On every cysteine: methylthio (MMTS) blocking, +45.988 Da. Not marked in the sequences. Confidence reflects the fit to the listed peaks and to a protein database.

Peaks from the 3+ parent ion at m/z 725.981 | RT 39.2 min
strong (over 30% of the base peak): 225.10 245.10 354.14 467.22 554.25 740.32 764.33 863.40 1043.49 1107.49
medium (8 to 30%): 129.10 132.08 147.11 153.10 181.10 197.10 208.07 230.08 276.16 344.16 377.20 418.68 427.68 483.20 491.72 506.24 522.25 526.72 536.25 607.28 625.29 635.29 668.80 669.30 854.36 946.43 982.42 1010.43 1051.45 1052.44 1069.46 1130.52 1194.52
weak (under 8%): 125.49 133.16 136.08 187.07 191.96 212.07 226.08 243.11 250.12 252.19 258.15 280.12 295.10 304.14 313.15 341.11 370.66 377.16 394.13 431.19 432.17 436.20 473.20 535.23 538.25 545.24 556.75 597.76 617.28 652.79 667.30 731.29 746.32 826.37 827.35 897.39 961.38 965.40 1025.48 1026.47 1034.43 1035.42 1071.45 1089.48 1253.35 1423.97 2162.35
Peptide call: SHELSADNQSPM(ox)VEEETEK (99%)
Elemental formula: C87H138N24O39S
Calculated monoisotopic mass: 2174.9274 Da
Intensity explained: 75%
Bonds covered: 16 of 18
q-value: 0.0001
Order not fixed by the main ion series: S1-H2, S5-A6
Assigned peaks: 225.10 = b2 | 1043.49 = y9-CH4SO | 1107.49 = y9 | 740.32 = b7 | 354.14 = b3 | 863.40 = y7 | 467.22 = b4 | 764.33 = y6 | 245.10 = int. PM(ox) | 607.28 = b6-H2O | 635.29 = y5 | 427.68 = b8^2 | 854.36 = b8 | 491.72 = b9^2 | 946.43 = y8-CH4SO | 1194.52 = y10 | 377.20 = y3 | 625.29 = b6 | 1130.52 = y10-CH4SO | 982.42 = b9 | 536.25 = b5-H2O | 230.08 = int. DN | 526.72 = b10-NH3^2 | 1010.43 = y8 | 129.10 = y1-H2O | 344.16 = int. PM(ox)V | 147.11 = y1 | 1051.45 = b10-H2O | 276.16 = y2 | 1069.46 = b10 | 506.24 = y4 | 483.20 = b9-NH3^2 | 197.10 = a2 | 1052.44 = b10-NH3 | 418.68 = b8-H2O^2 | 746.32 = y6-H2O | 243.11 = int. NQ | 535.23 = b10^2 | 731.29 = int. PM(ox)VEEE | 965.40 = b9-NH3 | 258.15 = y2-H2O | 597.76 = y10^2 | 370.66 = b7^2 | 652.79 = y11-H2O^2 | 617.28 = y5-H2O | 473.20 = int. PM(ox)VE | 545.24 = y9-H2O^2 | 1089.48 = y9-H2O | 313.15 = b6^2 | 304.14 = b6-H2O^2 | 187.07 = int. AD | 826.37 = a8 | 431.19 = int. SPM(ox)V

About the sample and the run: Taxon: Marchantia polymorpha. Proteolytic enzyme: trypsin. Instrument = Orbitrap Exploris 480; fragmentation = HCD.